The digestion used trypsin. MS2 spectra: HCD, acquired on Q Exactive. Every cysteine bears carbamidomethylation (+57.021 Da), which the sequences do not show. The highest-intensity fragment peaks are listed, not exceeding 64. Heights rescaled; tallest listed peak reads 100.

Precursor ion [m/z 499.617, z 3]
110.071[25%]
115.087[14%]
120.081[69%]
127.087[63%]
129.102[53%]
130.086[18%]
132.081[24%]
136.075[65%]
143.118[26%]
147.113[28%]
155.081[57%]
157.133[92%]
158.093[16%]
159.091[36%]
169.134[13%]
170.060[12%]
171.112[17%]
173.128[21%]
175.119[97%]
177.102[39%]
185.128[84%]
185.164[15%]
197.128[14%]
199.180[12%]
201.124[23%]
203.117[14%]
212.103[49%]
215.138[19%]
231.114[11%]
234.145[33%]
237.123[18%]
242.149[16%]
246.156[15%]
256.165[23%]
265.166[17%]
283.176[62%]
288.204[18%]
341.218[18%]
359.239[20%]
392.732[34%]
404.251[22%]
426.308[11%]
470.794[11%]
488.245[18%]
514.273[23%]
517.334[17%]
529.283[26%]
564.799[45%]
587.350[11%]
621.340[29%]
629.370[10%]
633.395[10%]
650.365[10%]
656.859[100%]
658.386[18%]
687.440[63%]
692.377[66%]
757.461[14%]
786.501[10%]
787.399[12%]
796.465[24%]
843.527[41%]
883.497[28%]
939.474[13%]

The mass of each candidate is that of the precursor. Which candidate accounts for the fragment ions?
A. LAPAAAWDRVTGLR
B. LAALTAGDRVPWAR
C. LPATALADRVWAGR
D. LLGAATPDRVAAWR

B; LAALTAGDRVPWAR. The number of matched b and y ions is 5 for A, 11 for B, 2 for C and 2 for D.

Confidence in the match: 99%
Fragment ions: 656.859 y(12)++; 175.119 y(1); 157.133 a(2); 185.128 b(2); 692.377 y(13)++; 564.799 y(10)++; 159.091 immonium W; 392.732 y(6)++; 621.340 y(11)++; 529.283 y(4); 256.165 b(3); 514.273 y(9)++; 158.093 y(1)-NH3; 246.156 y(2); 939.474 y(8)-NH3
Likely also present: GPGVGLLGISK, 2+, precursor 499.31. Ions: 147.113 y(1); 155.081 b(2); 212.103 b(3); 234.145 y(2); 404.251 y(4); 517.334 y(5); 687.440 y(7); 843.527 y(9)